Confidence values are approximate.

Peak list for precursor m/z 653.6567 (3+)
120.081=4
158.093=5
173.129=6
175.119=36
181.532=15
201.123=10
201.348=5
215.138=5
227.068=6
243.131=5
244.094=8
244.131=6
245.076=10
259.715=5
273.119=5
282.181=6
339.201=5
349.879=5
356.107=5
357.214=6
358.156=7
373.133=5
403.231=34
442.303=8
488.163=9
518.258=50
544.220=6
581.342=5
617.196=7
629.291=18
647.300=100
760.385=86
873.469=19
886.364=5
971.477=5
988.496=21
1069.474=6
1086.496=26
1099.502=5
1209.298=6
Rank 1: LSVGLEDEQDLLEDLDR
Reliability: 99%
Runners-up: nothing close
Modifications: none; Chemical formula: C82H135N21O34; Mass error: +0.1 ppm; Cleavages seen: 9 of 16; Observed mass: 1957.948 Da
Ions assigned:
* 175.119 = y1 +R
* 403.231 = y3 +LD
* 518.258 = y4 +D
* 647.300 = y5 +E
* 760.385 = y6 +L
* 873.469 = y7 +L
* 988.496 = y8 +D
* 201.123 = b2 +LS
* 357.214 = b4 +VG
* 971.477 = b9
* 1086.496 = b10 +D
* 158.093 = y1-NH3
* 273.119 = y2-NH3
* 629.291 = y5-H2O
* 282.181 = b3-H2O
* 339.201 = b4-H2O
* 1069.474 = b10-NH3
* 173.129 = a2
* 227.068 = int. ED-H2O
* 244.094 = int. QD
* 244.131 = int. SVG
* 245.076 = int. ED
* 373.133 = int. DEQ
* 488.163 = int. DEQD

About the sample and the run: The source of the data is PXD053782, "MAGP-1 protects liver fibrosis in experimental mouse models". The material is from Mus musculus. Protein cleavage by trypsin. Spectra were recorded on LTQ Orbitrap Elite using HCD fragmentation.